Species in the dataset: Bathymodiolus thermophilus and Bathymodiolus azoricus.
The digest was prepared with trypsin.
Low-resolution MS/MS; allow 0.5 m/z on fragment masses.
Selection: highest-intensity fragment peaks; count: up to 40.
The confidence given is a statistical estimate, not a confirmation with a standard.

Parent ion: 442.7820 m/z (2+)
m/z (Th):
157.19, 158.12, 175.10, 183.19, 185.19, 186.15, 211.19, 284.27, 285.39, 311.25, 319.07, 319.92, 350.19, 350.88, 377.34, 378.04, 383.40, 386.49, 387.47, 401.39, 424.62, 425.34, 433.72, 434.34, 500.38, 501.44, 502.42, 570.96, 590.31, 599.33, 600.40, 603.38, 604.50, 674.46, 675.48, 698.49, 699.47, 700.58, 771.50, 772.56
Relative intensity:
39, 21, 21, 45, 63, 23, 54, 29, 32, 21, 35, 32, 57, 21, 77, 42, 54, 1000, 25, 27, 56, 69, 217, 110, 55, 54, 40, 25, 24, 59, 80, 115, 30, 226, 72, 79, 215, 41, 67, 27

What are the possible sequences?
LPATTLLR
P(correct): 0.99

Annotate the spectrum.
{"175.10": "y(1)", "401.39": "y(3)", "603.38": "y(5)", "674.46": "y(6)", "771.50": "y(7)", "386.49": "y(7) 2+", "211.19": "b(2)", "157.19": "y(1)-H2O", "183.19": "a(2)", "433.72": "precursor-H2O 2+", "604.50": "y(5) isotope", "675.48": "y(6) isotope", "772.56": "y(7) isotope"}

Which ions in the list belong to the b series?
b2.

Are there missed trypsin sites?
No missed cleavages.

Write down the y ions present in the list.
y1, y3, y5, y6 and y7.

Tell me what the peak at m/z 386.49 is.
The peak at m/z 386.49 is the ion y(7) 2+, which here means the last 7 residues (PATTLLR), charge 2+.